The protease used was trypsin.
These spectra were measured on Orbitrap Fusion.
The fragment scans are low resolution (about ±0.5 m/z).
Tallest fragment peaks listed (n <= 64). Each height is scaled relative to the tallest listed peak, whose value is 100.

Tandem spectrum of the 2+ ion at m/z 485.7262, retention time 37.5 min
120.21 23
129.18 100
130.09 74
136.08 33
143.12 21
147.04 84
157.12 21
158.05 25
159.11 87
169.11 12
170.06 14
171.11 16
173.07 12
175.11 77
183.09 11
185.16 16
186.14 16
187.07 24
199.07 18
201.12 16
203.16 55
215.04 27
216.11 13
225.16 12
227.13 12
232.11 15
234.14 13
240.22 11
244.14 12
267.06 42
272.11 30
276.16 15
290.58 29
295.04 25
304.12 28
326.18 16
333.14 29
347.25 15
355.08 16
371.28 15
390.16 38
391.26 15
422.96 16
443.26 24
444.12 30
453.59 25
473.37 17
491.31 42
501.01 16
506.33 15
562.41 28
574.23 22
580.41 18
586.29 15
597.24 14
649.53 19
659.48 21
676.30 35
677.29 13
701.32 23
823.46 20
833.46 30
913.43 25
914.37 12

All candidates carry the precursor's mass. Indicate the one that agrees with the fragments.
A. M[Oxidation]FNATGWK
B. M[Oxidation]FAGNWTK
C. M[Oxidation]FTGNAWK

The answer is A. Compare the matched b and y ions: 8 for A, 5 for B and 6 for C.

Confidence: 0.99
Peak assignments: 159.11: imm(W); 147.04: y1; 267.06: a2; 491.31: y4; 390.16: y3; 676.30: y6; 333.14: y2; 295.04: b2; 823.46: y7; 677.29: y6 iso1